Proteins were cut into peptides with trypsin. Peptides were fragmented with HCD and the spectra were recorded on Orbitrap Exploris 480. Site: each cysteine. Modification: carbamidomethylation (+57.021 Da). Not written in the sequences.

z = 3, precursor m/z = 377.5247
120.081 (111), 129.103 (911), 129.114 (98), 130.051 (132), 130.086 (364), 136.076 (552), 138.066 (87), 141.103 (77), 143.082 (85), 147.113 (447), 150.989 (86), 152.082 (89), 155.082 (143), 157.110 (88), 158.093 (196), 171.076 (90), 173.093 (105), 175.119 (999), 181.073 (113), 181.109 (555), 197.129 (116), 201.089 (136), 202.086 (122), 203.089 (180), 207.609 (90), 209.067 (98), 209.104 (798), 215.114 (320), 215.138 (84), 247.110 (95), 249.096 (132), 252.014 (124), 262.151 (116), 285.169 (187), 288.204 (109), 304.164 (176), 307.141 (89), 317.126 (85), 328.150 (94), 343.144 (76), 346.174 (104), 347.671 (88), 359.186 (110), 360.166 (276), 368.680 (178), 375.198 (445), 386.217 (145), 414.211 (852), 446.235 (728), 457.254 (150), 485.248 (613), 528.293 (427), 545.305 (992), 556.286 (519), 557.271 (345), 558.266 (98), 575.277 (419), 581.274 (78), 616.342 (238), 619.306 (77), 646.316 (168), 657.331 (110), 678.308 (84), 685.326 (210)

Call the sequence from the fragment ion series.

Charge 3+ and m/z 377.5247 put the neutral mass of the precursor at 1129.552 Da.

In the y series, reading runs from the C-terminus and begins at water plus a proton (19.018):
y1 175.119: +156.101 = R
y2 304.164: +129.045 = E
y3 375.198: +71.034 = A
y4 446.235: +71.037 = A
y5 575.277: +129.042 = E
y6 646.316: +71.039 = A
MH+ exceeds the last y ion by 484.24, corresponding to an unread stretch

b-ion ladder, read starting at the N-terminus, from a single proton (1.007):
b2 285.169: +284.162 = perhaps Q + R (order unknown)
b3 414.211: +129.042 = E
b4 485.248: +71.037 = A
b5 556.286: +71.038 = A
b6 685.326: +129.040 = E

From these steps alone: {284.162}EAAEAAER.

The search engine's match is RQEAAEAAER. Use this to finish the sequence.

Gap 284.162 -> RQ (284.160)
Whole peptide: calculated 1129.548 Da, measured 1129.552.

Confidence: 0.99
Annotated peaks: 129.114 a1 | 157.110 y1-H2O | 158.093 y1-NH3 | 175.119 y1 | 207.609 b3++ | 285.169 b2 | 304.164 y2 | 359.186 y7++ | 375.198 y3 | 386.217 a3 | 414.211 b3 | 446.235 y4 | 457.254 a4 | 485.248 b4 | 528.293 a5 | 556.286 b5 | 557.271 y5-H2O | 575.277 y5 | 646.316 y6 | 657.331 a6 | 685.326 b6